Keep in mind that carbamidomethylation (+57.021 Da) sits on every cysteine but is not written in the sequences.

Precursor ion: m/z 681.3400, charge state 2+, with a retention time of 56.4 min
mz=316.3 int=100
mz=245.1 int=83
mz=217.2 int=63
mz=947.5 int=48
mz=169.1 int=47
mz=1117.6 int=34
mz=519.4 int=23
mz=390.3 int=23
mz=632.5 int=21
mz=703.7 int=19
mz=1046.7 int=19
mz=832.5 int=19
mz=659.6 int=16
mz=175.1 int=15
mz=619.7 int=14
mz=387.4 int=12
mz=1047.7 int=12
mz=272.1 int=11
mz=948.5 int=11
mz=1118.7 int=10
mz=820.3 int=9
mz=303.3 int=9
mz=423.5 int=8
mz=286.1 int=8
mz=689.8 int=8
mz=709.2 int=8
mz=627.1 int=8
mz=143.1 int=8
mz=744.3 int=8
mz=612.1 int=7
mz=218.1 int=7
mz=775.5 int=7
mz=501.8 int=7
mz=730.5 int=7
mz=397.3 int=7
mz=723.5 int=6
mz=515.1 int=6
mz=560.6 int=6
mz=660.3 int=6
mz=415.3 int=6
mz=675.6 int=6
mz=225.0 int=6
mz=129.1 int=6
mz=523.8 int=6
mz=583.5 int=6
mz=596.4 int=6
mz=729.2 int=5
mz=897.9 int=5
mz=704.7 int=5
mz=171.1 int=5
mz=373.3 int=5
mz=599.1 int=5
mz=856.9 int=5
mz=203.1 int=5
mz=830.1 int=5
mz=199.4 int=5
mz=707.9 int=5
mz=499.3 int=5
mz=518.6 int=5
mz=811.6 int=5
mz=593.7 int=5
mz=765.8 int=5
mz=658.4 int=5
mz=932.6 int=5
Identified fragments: 175.1 is y1, 217.2 is a2, 245.1 is b2, 303.3 is y3, 316.3 is b3, 373.3 is y4-NH3, 387.4 is a4, 390.3 is y4, 397.3 is b4-H2O, 415.3 is b4, 519.4 is y5, 523.8 is y10++, 632.5 is y6, 703.7 is y7, 704.7 is y7 isotope, 730.5 is b7, 832.5 is y8, 947.5 is y9, 948.5 is y9 isotope, 1046.7 is y10, 1047.7 is y10 isotope, 1117.6 is y11, 1118.7 is y11 isotope
Proposed peptide: LMAVDEAIESGAR - 99%
Modifications: none
Elemental formula: C56H96N16O21S
Matched intensity: 64%
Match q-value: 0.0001
From protein: Alanine--tRNA ligase (alaS, A9W5Y4)
Location: 630-642
Measured neutral mass: 1360.665 Da

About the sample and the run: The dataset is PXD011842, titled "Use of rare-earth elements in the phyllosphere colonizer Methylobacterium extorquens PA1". Species: Methylorubrum extorquens PA1. Conditions of this sample: strain: PA1; material: bacterial cells. Digestion: trypsin. Mass spectrometer Orbitrap Fusion, fragmentation HCD. Fragments were measured at unit resolution, so match them within 0.5 m/z.